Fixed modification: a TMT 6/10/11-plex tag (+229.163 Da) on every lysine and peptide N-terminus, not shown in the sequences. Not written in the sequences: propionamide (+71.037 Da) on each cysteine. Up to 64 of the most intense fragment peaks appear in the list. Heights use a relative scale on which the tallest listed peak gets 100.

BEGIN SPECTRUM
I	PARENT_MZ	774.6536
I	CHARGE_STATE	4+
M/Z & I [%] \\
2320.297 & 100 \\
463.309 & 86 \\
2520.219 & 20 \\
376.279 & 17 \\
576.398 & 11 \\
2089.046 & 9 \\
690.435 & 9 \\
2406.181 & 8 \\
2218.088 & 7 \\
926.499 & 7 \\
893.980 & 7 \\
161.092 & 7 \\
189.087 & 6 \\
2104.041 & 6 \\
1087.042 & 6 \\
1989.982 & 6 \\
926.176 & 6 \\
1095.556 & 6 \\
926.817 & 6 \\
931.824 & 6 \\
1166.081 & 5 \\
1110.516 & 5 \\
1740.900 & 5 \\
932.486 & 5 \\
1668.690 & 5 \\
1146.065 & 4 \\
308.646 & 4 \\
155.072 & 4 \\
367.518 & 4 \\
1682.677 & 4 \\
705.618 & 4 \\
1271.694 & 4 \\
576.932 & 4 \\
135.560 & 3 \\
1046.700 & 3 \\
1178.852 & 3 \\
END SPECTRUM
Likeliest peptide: TSNPFLVAIHDSEADYVTTDNLSK
Reliability: 90%
Close rivals: nothing close
PTMs: only the fixed ones
Formula: C131[13C]8H217N31[15N]2O46
Error: -0.4 ppm
Share of listed intensity explained: 45%
Bond coverage: 8 of 23
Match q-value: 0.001
Protein's organism: Mus musculus
Peak assignments:
  376.279 y_1
  463.309 y_2
  576.398 y_3
  690.435 y_4
  1087.042 b_18-NH3 2+
  1095.556 b_18 2+
  1146.065 b_19 2+
  1989.982 b_16
  2089.046 b_17
  2406.181 b_20
  2520.219 b_21

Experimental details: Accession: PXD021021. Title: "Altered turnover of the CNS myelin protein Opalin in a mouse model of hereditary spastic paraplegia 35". Sampled organism(s): Mus musculus. Sample conditions: material: brain myelin; mixed conditions: wild type and FA2H knockout at 6, 13 and 17 months. Protein cleavage by trypsin. Note that the instrument was LTQ Orbitrap Velos. These are deconvoluted peaks, so an ion of higher charge, the precursor included, can appear at its 1+ m/z.